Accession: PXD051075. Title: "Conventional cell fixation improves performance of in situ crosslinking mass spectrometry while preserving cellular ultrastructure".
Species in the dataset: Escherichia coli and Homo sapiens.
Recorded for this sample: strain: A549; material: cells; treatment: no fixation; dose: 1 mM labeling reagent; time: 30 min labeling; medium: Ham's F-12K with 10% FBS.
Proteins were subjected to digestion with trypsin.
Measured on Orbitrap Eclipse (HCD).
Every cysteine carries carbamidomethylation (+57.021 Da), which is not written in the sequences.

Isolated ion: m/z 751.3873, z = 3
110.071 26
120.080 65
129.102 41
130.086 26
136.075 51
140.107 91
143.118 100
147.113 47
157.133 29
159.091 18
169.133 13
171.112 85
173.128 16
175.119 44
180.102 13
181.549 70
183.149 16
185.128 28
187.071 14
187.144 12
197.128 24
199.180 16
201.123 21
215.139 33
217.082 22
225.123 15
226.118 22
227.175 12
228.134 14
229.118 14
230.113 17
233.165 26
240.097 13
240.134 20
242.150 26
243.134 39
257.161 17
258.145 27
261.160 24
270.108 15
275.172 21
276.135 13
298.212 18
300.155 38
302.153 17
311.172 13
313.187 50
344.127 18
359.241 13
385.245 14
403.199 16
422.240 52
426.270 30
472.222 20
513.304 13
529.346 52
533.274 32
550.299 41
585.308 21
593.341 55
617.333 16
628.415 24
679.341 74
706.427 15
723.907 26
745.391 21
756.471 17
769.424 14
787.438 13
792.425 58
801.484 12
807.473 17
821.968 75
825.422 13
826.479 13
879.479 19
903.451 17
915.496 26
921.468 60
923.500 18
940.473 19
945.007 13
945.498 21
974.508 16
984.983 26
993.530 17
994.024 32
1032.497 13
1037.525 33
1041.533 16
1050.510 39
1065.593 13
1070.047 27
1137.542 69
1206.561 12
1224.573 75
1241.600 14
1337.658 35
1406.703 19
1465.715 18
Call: AVMTSIK(prop)QLSSEELEQFQK (high, 90%)
Mods: propionylation on K7 | Elemental formula: C98H162N24O34S | Explained intensity: 53% | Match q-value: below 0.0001 | Precursor neutral mass: 2251.140 Da
Fragment assignments: 147.113 y1, 275.172 y2, 422.240 y3, 550.299 y4, 679.341 y5, 792.425 y6, 921.468 y7, 1050.510 y8, 1137.542 y9, 1224.573 y10, 1337.658 y11, 1465.715 y12, 825.422 y13++, 1041.533 y17++, 171.112 b2, 302.153 b3, 403.199 b4, 787.438 b7, 915.496 b8, 129.102 y1-H2O, 130.086 y1-NH3, 257.161 y2-H2O, 258.145 y2-NH3, 533.274 y4-NH3, 903.451 y7-H2O, 1032.497 y8-H2O, 1206.561 y10-H2O, 472.222 b5-H2O, 585.308 b6-H2O, 769.424 b7-H2O, 143.118 a2, 745.391 p-H2O+++, 173.128 int(SI-CO), 201.123 int(SI), 215.139 int(EL-CO), 217.082 int(SE), 225.123 int(EL-H2O), 242.150 int(QL), 243.134 int(EL), 276.135 int(QF), 298.212 int(IK(prop)), 313.187 int(K(prop)Q), 385.245 int(SIK(prop)), 426.270 int(IK(prop)Q), 513.304 int(SIK(prop)Q), 120.080 F immonium